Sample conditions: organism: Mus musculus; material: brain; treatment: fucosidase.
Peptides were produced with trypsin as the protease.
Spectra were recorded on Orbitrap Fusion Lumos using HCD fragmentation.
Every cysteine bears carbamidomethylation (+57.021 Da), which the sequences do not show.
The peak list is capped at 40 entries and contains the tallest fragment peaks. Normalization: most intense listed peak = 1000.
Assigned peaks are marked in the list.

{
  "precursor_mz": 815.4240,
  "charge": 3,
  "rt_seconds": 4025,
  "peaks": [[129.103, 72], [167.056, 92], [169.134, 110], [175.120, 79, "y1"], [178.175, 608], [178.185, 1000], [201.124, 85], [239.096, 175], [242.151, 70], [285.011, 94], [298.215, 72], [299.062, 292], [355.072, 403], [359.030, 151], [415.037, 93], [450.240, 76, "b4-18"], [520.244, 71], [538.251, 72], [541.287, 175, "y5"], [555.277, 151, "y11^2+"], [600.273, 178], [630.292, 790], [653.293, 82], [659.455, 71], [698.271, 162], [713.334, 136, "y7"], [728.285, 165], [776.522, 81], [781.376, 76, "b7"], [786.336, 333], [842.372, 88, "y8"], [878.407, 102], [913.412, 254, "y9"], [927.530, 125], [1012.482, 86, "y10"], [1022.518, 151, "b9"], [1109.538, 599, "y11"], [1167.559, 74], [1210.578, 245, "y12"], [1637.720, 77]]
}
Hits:
  EPIQPSELQLVTPVAEGDTGAHR [probable]
Modifications: none
Formula: C105H170N30O37
Precursor error: +6.5 ppm
Backbone bonds with an ion: 10 of 22
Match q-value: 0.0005
Species: Mus musculus
Neutral mass: 2443.250 Da
Order not fixed by the main ion series: E1-E7, L8-Q9, L10-V11, G17-D18, T19-H22